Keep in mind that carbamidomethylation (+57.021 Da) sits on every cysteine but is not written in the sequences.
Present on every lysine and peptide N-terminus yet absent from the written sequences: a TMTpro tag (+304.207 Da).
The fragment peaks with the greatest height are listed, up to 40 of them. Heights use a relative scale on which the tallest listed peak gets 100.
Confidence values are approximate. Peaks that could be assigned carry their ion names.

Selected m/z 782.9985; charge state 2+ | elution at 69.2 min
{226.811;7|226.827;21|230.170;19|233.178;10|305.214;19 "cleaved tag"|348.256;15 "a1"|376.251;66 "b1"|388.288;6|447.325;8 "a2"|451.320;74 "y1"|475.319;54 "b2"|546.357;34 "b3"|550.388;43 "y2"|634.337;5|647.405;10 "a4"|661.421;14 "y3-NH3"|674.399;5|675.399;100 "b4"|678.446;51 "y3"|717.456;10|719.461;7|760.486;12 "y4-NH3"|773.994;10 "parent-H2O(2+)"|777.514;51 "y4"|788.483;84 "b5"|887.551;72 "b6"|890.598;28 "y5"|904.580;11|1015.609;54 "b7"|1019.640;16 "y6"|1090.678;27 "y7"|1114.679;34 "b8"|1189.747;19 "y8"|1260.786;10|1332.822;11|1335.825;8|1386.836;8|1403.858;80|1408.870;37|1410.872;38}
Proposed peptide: AVAEIVQVK, probability 99%
Modifications: only the fixed ones | Intensity explained: 75% | Bond coverage: 8 of 8 | Order not fixed by the main ion series: none

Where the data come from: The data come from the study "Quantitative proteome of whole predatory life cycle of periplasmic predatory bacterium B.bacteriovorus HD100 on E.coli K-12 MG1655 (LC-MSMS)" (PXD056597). Organism(s): Bdellovibrio bacteriovorus HD100. Sample details: strain: HD100 and K-12 MG1655; material: cell pellet; genotype: wild type; medium: Ca/HEPES buffer. The proteins were cleaved with trypsin. The mass spectrometer was Orbitrap Fusion Lumos.